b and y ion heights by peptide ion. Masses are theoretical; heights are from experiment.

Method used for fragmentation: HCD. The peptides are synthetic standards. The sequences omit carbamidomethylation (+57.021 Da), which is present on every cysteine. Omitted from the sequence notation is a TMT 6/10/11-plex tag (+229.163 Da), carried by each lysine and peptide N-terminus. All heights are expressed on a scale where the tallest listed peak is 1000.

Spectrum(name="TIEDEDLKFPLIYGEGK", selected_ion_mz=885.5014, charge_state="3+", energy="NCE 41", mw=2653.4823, peaks=[(331.218, 610, "b1"), (376.276, 300, "y1"), (433.297, 660, "y2"), (444.302, 230, "b2"), (562.340, 180, "y3"), (573.345, 250, "b3"), (619.361, 640, "y4"), (688.371, 720, "b4"), (701.895, 780, "b8++"), (775.429, 400, "b9++"), (782.425, 850, "y5"), (805.490, 30, "y10++"), (817.414, 160, "b5"), (823.956, 130, "b10++"), (862.032, 110, "y11++"), (880.498, 220, "b11++"), (895.509, 340, "y6"), (919.545, 20, "y12++"), (932.441, 1000, "b6"), (937.040, 50, "b12++"), (984.066, 30, "y13++"), (1008.593, 120, "y7"), (1045.525, 230, "b7"), (1105.646, 540, "y8"), (1111.604, 20, "b15++"), (1252.714, 150, "y9"), (1402.783, 70, "b8"), (1549.851, 20, "b9")])

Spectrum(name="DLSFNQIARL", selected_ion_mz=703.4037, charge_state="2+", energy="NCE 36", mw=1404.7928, peaks=[(288.203, 100, "y2"), (345.197, 1000, "b1"), (359.240, 160, "y3"), (458.281, 260, "b2"), (472.324, 60, "y4"), (545.313, 490, "b3"), (600.383, 140, "y5"), (637.856, 330, "b9++"), (692.382, 400, "b4"), (714.426, 100, "y6"), (806.425, 340, "b5"), (861.494, 120, "y7"), (934.483, 520, "b6"), (948.526, 410, "y8"), (1047.567, 140, "b7"), (1061.610, 480, "y9"), (1118.604, 100, "b8")])

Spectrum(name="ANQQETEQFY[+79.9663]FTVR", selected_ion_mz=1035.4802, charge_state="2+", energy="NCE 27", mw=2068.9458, peaks=[(175.119, 1000, "y1"), (274.187, 200, "y2"), (301.207, 520, "b1"), (375.235, 230, "y3"), (415.250, 430, "b2"), (522.303, 340, "y4"), (543.309, 460, "b3"), (671.367, 490, "b4"), (765.333, 210, "y5"), (800.410, 680, "b5"), (901.458, 230, "b6"), (912.402, 230, "y6"), (1030.500, 720, "b7"), (1040.460, 110, "y7"), (1158.559, 330, "b8"), (1169.503, 150, "y8"), (1270.550, 390, "y9"), (1305.627, 250, "b9"), (1399.593, 110, "y10"), (1695.725, 120, "b11"), (1769.753, 210, "y13"), (1895.841, 120, "b13")])

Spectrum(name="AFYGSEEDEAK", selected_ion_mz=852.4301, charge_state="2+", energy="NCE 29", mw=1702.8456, peaks=[(301.207, 830, "b1"), (376.276, 510, "y1"), (447.313, 600, "y2"), (448.276, 750, "b2"), (576.355, 1000, "y3"), (611.339, 520, "b3"), (668.361, 190, "b4"), (691.382, 250, "y4"), (702.330, 40, "y10++"), (755.393, 90, "b5"), (820.425, 230, "y5"), (884.435, 220, "b6"), (949.468, 110, "y6"), (1013.478, 160, "b7"), (1036.500, 120, "y7"), (1093.521, 380, "y8"), (1128.505, 520, "b8"), (1256.584, 340, "y9"), (1257.547, 380, "b9"), (1328.584, 110, "b10"), (1403.653, 240, "y10")])

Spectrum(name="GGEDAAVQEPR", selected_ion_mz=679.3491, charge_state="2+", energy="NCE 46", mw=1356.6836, peaks=[(175.119, 450, "y1"), (272.172, 1000, "y2"), (287.192, 70, "b1"), (344.213, 50, "b2"), (401.214, 30, "y3"), (473.256, 90, "b3"), (529.273, 30, "y4"), (588.283, 760, "b4"), (628.341, 30, "y5"), (659.320, 540, "b5"), (699.378, 40, "y6"), (730.357, 680, "b6"), (770.416, 250, "y7"), (829.425, 150, "b7"), (885.442, 40, "y8"), (957.484, 50, "b8"), (1071.506, 10, "y10")])